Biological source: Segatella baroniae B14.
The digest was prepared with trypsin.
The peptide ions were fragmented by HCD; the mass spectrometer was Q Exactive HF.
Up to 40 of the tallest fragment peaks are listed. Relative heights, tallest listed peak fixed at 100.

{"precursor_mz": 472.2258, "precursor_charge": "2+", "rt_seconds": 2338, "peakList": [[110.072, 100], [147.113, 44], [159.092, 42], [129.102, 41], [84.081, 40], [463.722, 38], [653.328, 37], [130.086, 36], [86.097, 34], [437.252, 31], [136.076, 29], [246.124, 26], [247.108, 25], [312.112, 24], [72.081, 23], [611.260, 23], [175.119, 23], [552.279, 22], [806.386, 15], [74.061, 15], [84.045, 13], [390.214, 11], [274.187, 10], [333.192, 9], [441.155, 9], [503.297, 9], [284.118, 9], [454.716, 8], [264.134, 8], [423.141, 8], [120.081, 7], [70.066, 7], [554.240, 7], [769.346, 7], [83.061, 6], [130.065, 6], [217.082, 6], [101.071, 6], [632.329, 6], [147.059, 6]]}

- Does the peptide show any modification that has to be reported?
  Yes. To be listed: propionamide on C2.

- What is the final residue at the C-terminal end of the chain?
  Residue: lysine (K).

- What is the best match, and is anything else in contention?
  * HC(pam)ELGWK | 0.90

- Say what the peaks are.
  84.045,immonium E-H2O
84.081,immonium K-NH3
86.097,immonium L/I
110.072,immonium H
129.102,y1-H2O
130.086,y1-NH3
147.113,y1
159.092,immonium W
284.118,a2
312.112,b2
333.192,y2
390.214,y3
423.141,b3-H2O
441.155,b3
503.297,y4
554.240,b4
611.260,b5
806.386,y6

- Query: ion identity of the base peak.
  The peak at m/z 110.072 comes from immonium H, that is, the immonium ion of histidine.

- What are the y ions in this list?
  y1, y2, y3, y4 and y6.

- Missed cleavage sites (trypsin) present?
  No missed cleavages.